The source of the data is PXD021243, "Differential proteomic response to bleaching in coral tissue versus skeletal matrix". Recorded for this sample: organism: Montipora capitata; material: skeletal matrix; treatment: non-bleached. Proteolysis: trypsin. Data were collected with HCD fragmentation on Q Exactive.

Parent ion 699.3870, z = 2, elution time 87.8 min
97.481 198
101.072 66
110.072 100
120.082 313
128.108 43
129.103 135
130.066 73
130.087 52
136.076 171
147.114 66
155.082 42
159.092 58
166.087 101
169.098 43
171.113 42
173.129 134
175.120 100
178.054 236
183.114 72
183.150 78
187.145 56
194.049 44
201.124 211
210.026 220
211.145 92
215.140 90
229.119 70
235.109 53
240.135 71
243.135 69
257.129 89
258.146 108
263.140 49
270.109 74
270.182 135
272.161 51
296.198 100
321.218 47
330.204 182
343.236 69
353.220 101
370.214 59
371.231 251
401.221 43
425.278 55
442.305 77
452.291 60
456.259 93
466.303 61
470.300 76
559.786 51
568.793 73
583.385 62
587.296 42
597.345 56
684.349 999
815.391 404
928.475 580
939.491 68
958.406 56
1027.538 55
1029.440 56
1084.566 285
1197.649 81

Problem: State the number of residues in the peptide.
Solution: Residue count: 12.

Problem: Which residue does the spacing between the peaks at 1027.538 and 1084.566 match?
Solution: For a gap of 57.028, the match is glycine (G), with residue mass 57.021.

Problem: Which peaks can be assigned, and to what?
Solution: 159.092 immonium W, 171.113 LG internal, 173.129 a2, 175.120 y1, 183.114 b2-18, 187.145 TL-28 internal, 201.124 b2, 215.140 TL internal, 270.182 LGV internal, 272.161 TLG internal, 296.198 b3-18, 343.236 a4, 353.220 b4-18, 371.231 b4, 401.221 GVLM internal, 442.305 a5, 452.291 b5-18, 470.300 b5, 583.385 b6, 587.296 y4, 684.349 y5, 815.391 y6, 928.475 y7, 1027.538 y8, 1084.566 y9, 1197.649 y10

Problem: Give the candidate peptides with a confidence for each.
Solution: VTLGVLMPPWER (99%)